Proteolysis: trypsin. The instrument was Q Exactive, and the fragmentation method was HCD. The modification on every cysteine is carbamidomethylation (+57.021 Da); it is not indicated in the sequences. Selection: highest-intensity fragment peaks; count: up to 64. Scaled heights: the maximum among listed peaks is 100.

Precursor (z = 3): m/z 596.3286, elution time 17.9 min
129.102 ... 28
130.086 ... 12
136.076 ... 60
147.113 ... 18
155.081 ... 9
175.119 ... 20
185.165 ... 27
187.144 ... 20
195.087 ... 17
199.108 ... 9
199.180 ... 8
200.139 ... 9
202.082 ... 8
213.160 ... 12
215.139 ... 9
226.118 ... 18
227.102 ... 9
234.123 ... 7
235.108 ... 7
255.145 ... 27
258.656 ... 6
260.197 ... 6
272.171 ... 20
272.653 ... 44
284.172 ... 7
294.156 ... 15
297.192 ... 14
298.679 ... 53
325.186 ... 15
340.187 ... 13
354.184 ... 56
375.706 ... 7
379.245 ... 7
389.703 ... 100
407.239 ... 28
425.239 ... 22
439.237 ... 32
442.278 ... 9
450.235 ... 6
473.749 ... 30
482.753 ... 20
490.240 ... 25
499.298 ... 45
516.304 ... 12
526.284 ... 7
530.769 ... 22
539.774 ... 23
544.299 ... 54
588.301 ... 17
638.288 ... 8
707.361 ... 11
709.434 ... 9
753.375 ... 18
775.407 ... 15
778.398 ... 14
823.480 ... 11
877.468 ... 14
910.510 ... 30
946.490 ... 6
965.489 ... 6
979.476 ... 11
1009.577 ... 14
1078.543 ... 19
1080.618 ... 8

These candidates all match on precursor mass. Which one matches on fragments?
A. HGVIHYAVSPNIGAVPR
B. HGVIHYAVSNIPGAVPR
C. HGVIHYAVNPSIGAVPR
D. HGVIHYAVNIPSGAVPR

(B)

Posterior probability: 0.99
Marked peaks:
* 136.076 = immonium Y
* 155.081 = internal-PG
* 175.119 = y(1)
* 185.165 = internal-VI-CO
* 195.087 = b(2)
* 202.082 = internal-SN
* 213.160 = internal-VI
* 226.118 = internal-PGA
* 235.108 = internal-YA
* 255.145 = y(2)-NH3
* 272.171 = y(2)
* 272.653 = b(5)²⁺
* 294.156 = b(3)
* 298.679 = y(6)²⁺
* 325.186 = internal-NIP
* 354.184 = b(6)²⁺
* 379.245 = a(4)
* 389.703 = b(7)²⁺
* 407.239 = b(4)
* 439.237 = b(8)²⁺
* 442.278 = y(4)
* 473.749 = b(9)-H2O²⁺
* 482.753 = b(9)²⁺
* 499.298 = y(5)
* 516.304 = a(5)
* 526.284 = b(5)-H2O
* 530.769 = b(10)-H2O²⁺
* 539.774 = b(10)²⁺
* 544.299 = b(5)
* 707.361 = b(6)
* 709.434 = y(7)
* 778.398 = b(7)
* 823.480 = y(8)
* 877.468 = b(8)
* 910.510 = y(9)
* 946.490 = b(9)-H2O
* 1009.577 = y(10)
* 1078.543 = b(10)
* 1080.618 = y(11)